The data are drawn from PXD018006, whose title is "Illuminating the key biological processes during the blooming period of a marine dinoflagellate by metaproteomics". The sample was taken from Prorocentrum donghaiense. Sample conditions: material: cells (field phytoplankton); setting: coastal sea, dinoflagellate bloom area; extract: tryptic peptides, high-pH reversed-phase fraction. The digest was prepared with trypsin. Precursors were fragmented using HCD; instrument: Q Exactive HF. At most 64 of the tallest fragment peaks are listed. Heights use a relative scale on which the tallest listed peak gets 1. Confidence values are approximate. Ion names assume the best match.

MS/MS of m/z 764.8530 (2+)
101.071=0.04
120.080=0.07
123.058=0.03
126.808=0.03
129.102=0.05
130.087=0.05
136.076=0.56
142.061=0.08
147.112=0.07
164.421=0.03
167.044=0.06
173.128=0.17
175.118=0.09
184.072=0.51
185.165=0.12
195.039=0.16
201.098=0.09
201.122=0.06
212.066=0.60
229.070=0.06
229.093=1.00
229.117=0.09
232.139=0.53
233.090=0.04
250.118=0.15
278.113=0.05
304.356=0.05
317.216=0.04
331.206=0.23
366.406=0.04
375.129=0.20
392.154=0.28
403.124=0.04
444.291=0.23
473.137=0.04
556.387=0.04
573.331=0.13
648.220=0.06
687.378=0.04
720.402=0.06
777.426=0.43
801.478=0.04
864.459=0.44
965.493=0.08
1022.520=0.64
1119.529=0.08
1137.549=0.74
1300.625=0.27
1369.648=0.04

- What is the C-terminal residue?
  R = arginine.

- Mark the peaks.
  175.118: y1
232.139: y2
331.206: y3
444.291: y4
573.331: y5
720.402: y6
777.426: y7
864.459: y8
965.493: y9
1022.520: y10
1137.549: y11
1300.625: y12
229.093: b2
392.154: b3
1119.529: y11-H2O
212.066: b2-NH3
375.129: b3-NH3
648.220: b6-NH3
201.098: a2
250.118: int. NY-CO
278.113: int. NY
120.080: imm. F
136.076: imm. Y

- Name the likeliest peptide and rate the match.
  NNYDGTSGFELVGR
Probability correct: 99%
Alternatives: none in contention

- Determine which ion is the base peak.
  At m/z 229.093 the ion is b2, which denotes the first 2 residues (NN), charge 1+.